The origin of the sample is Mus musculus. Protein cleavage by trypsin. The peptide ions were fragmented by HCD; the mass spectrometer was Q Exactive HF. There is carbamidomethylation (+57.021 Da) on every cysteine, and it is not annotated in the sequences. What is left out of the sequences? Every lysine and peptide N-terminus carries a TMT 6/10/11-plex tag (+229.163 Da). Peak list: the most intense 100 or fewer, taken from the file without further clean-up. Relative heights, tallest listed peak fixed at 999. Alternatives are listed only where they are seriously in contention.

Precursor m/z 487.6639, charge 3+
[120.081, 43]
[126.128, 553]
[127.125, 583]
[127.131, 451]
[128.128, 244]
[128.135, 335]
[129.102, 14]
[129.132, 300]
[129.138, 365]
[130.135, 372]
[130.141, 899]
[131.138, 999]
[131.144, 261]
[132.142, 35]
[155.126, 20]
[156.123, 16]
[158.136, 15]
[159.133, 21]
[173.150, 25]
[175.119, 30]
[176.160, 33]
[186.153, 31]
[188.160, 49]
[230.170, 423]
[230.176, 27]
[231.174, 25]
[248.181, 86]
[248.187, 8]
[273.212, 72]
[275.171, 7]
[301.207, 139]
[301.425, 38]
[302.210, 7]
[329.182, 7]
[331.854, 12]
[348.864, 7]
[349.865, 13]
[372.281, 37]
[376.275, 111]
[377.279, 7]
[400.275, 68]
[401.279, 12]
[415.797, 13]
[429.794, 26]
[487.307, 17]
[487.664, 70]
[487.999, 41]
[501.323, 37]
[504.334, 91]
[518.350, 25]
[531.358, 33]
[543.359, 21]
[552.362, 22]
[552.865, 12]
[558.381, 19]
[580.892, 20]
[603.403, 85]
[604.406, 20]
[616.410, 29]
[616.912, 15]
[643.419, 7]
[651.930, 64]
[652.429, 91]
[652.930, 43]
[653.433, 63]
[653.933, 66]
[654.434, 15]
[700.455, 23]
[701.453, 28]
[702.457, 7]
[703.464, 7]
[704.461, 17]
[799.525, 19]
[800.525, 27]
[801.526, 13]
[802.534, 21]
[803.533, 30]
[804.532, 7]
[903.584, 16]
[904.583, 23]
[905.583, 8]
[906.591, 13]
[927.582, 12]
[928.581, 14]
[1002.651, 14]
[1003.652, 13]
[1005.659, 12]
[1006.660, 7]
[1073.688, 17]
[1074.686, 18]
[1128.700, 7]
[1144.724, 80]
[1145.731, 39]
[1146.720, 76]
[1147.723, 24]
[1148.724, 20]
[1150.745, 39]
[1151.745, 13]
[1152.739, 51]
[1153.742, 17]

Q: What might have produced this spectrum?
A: AVTKVQK (0.99)

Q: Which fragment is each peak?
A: 376.28 -> y1 +K; 504.33 -> y2 +Q; 603.40 -> y3 +V; 531.36 -> y5 2+ +TK; 580.89 -> y6 2+ +V; 301.21 -> b1 +A; 400.28 -> b2 +V; 501.32 -> b3 +T; 429.79 -> b4 2+ +K; 543.36 -> b6 2+ +VQ; 273.21 -> a1; 372.28 -> a2; 487.66 -> prec 3+; 558.38 -> int. VTK; 230.17 -> intact tag; 126.13 -> reporter ion; 127.13 -> reporter ion; 127.13 -> reporter ion; 128.13 -> reporter ion; 128.14 -> reporter ion; 129.13 -> reporter ion; 129.14 -> reporter ion; 130.14 -> reporter ion; 130.14 -> reporter ion; 131.14 -> reporter ion; 131.14 -> reporter ion; 132.14 -> reporter ion 13C; 231.17 -> intact tag 13C; 302.21 -> b1 13C; 377.28 -> y1 13C; 401.28 -> b2 13C; 488.00 -> prec 3+ 13C; 604.41 -> y3 13C

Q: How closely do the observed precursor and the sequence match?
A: m/z calculated: 487.6638. Resulting error: +0.3 ppm.